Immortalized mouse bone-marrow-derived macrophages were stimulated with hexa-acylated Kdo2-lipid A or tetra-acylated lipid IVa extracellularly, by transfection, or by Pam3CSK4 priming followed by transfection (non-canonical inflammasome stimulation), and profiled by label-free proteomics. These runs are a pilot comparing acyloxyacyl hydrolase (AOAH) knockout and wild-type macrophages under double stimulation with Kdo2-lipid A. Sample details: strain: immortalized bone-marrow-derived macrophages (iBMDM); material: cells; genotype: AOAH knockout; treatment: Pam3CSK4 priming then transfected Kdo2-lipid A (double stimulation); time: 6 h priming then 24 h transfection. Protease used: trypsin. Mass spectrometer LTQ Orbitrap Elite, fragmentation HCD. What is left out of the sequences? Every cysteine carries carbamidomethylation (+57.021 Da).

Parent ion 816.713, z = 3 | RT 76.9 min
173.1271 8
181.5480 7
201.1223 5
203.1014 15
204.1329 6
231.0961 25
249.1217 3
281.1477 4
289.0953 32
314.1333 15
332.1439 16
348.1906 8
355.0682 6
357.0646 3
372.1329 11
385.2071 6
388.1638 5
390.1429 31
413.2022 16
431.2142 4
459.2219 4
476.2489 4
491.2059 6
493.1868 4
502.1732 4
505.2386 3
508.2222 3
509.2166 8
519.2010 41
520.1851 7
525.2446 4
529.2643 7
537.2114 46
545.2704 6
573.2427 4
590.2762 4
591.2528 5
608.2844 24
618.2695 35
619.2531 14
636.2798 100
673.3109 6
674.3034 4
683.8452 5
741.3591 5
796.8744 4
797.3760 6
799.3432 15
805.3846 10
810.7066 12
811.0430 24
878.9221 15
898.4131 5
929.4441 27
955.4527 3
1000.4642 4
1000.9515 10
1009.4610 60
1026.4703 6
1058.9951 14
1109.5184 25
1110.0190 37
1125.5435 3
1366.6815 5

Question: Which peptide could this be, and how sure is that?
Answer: TETVCTFQDGALVQHQQWDGK
How sure: 0.99

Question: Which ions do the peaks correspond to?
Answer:
mz,ion
203.1014,a2+
204.1329,y2+
231.0961,b2+
314.1333,b3-H2O+
332.1439,b3+
413.2022,b4-H2O+
431.2142,b4+
505.2386,y4+
508.2222,internal-VCTF
537.2114,internal-CTFQ
683.8452,y12++
741.3591,y13++
796.8744,y14-NH3++
797.3760,y14-NH3++ iso1
805.3846,y14++
810.7066,precursor-H2O+++
811.0430,precursor-NH3+++
878.9221,y15++
898.4131,y7+
929.4441,y16++
1000.9515,y17-NH3++
1009.4610,y17++
1026.4703,y8+
1058.9951,y18++
1109.5184,y19++
1110.0190,y19++ iso1
1125.5435,y9+
1366.6815,y12+

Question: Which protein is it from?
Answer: Fatty acid-binding protein 5 (Fabp5, Q05816), residues 83 to 103.